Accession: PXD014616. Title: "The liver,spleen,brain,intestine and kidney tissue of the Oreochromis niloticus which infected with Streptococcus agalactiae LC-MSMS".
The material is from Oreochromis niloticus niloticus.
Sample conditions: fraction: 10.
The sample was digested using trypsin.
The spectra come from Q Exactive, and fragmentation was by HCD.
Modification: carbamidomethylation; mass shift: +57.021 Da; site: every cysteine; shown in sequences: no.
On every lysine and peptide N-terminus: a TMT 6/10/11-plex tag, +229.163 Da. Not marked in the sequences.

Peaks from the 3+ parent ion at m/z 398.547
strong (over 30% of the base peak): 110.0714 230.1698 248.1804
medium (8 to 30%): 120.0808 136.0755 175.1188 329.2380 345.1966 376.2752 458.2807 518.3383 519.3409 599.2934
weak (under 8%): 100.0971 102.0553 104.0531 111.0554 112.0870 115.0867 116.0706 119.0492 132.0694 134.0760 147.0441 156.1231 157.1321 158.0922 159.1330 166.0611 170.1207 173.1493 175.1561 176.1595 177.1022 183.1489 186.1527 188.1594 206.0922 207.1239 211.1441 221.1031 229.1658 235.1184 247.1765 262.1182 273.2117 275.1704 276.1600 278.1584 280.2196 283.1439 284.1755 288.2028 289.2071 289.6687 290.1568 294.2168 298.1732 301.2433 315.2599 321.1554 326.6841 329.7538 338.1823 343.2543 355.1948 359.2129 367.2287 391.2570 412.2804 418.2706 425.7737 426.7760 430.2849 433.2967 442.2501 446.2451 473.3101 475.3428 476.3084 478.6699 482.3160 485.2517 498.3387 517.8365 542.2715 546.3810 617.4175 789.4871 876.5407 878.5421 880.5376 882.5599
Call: VEHGGFYR [very strong, 99%]
Modified residues: only the fixed ones | Monoisotopic mass: 1192.6192 Da | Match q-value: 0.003 | From protein: Cytoplasmic dynein 1 heavy chain 1 (DYNC1H1, I3JBA9) | Protein positions: 2683-2690 | Taxon: Oreochromis niloticus | Precursor neutral mass: 1192.619 Da | Cleavage: one end was not made by the enzyme | Residues the ladder does not order: none
Fragment annotation: 175.1188: y1 +R | 338.1823: y2 +Y | 485.2517: y3 +F | 542.2715: y4 +G | 599.2934: y5 +G | 329.2380: b1 +V | 458.2807: b2 +E | 298.1732: b3++ +H | 326.6841: b4++ +G | 355.1948: b5++ +G | 158.0922: y1-NH3 | 321.1554: y2-NH3 | 301.2433: a1 | 430.2849: a2 | 262.1182: internal GGF | 102.0553: immonium E | 110.0714: immonium H | 112.0870: immonium R-NH3 | 120.0808: immonium F | 136.0755: immonium Y | 230.1698: intact tag